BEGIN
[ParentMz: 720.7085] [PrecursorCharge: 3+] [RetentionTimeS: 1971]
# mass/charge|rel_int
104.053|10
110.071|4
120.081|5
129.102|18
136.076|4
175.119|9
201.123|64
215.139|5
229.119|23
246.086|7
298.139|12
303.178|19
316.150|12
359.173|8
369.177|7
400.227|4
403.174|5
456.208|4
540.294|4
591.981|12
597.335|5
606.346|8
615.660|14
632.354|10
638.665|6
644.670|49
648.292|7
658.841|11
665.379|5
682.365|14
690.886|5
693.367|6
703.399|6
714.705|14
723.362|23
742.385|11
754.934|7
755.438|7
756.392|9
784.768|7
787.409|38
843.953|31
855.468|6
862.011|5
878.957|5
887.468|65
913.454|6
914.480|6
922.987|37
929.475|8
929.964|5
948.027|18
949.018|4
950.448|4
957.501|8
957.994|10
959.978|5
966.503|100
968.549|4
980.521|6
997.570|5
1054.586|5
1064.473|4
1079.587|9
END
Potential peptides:
1. DLSASLKENIREQLMEQR (confidence 0.99)
Mods: none
Monoisotopic mass: 2159.1005 Da
Precursor mass error: +1.5 ppm
Explained intensity: 70%
Bonds covered: 10 of 17
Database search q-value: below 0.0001
Protein match: HNH Cas9-type domain-containing protein (Amuc_2010, B2UP49)
Residues: 893-910
Order not fixed by the main ion series: N9-E16
Marked peaks: 175.119 = y1+ +R, 303.178 = y2+ +Q, 658.841 = y10++, 723.362 = y11++ +E, 787.409 = y12++ +K, 843.953 = y13++ +L, 887.468 = y14++ +S, 922.987 = y15++ +A, 615.660 = y15+++, 966.503 = y16++ +S, 644.670 = y16+++, 682.365 = y17+++ +L, 229.119 = b2+ +DL, 316.150 = b3+ +S, 929.475 = b16++, 878.957 = y14-NH3++, 914.480 = y15-NH3++, 957.501 = y16-H2O++, 957.994 = y16-NH3++, 298.139 = b3-H2O+, 369.177 = b4-H2O+, 456.208 = b5-H2O+, 201.123 = a2+, 714.705 = p-H2O+++, 104.053 = immonium M

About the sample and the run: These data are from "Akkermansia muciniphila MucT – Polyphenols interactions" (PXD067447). Sample source (organism): Akkermansia muciniphila ATCC BAA-835. Digestion enzyme: trypsin. Fragmentation was carried out by HCD, with Orbitrap Exploris 480 as the instrument.